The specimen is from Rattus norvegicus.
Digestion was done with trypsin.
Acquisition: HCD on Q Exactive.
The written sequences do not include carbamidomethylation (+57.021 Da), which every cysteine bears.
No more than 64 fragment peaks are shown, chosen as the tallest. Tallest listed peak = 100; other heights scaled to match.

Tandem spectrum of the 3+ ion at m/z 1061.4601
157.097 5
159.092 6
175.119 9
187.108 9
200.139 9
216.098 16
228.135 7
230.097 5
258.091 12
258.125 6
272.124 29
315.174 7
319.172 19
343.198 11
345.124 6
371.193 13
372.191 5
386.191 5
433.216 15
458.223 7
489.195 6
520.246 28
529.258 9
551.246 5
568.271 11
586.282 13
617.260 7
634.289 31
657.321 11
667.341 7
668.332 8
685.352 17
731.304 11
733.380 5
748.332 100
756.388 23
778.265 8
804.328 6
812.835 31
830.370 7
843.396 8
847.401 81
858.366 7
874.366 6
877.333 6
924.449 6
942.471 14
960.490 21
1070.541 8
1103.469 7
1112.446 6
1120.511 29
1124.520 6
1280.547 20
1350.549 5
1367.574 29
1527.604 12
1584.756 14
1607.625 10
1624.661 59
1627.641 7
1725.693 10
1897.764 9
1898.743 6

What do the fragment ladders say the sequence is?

Precursor record: m/z 1061.4601 | charge 3+ | neutral mass 3181.358 Da.

y ladder from the C-terminus, baseline water + proton = 19.018:
y1 175.119: +156.101 = R
y3 319.172: +144.053 = perhaps G + S (order unknown)
y4 433.216: +114.044 = N
y5 520.246: +87.030 = S
y6 634.289: +114.043 = N
y7 748.332: +114.043 = N
y8 847.401: +99.069 = V
y9 960.490: +113.089 = L/I
y10 1120.511: +160.021 = C(+57.02)
y11 1280.547: +160.036 = C(+57.02)
y12 1367.574: +87.027 = S
y13 1527.604: +160.030 = C(+57.02)
y14 1624.661: +97.057 = P
y15 1725.693: +101.032 = T
From the end of the y ladder to the whole peptide (MH+): 1456.67 = a gap, left open

Stepping through the b ions from the N-terminus, beginning from a proton (1.007):
b 157.097: +156.090 = perhaps R, or G + V (order unknown)
b 272.124: +115.027 = D
b 371.193: +99.069 = V
b 458.223: +87.030 = S
b 586.282: +128.059 = Q
b 685.352: +99.070 = V
b 756.388: +71.036 = A
b 942.471: +186.083 = W

The complement of y 1725.693 lies 515.21 from b 942.471: a gap, left open

What the steps support is [156.090 Da]DVSQVAW[515.21 Da]TPCSCCLVNNSN[144.053 Da]R; they leave the rest open. Each L may be isoleucine.

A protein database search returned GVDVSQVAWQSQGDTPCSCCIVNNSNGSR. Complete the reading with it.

Gap 156.090 -> GV (156.090)
Gap 515.21 -> QSQGD (515.198)
Gap 144.053 -> GS (144.053)
Calculated mass 3181.361 Da; observed 3181.358 Da.

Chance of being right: 99%
Peak assignments: y1 (175.119), y3 (319.172), y4 (433.216), y5 (520.246), y6 (634.289), y7 (748.332), y8 (847.401), y9 (960.490), y10 (1120.511), y11 (1280.547), y12 (1367.574), y13 (1527.604), y14 (1624.661), y14 2+ (812.835), y15 (1725.693), y17 (1897.764), b2 (157.097), b3 (272.124), b4 (371.193), b5 (458.223), b6 (586.282), b7 (685.352), b8 (756.388), b9 (942.471), y6-NH3 (617.260), y7-NH3 (731.304), y8-NH3 (830.370), y12-NH3 (1350.549), y14-NH3 (1607.625), y14-NH3 2+ (804.328), y20-NH3 2+ (1112.446), b6-H2O (568.271), b7-H2O (667.341), b9-H2O (924.449), a4 (343.198), VS internal (187.108), QV-CO internal (200.139), SQ internal (216.098), QV internal (228.135), PC-CO internal (230.097), PC internal (258.091), AW internal (258.125), PCS internal (345.124), PCSCCI internal (778.265), Imm-W (159.092)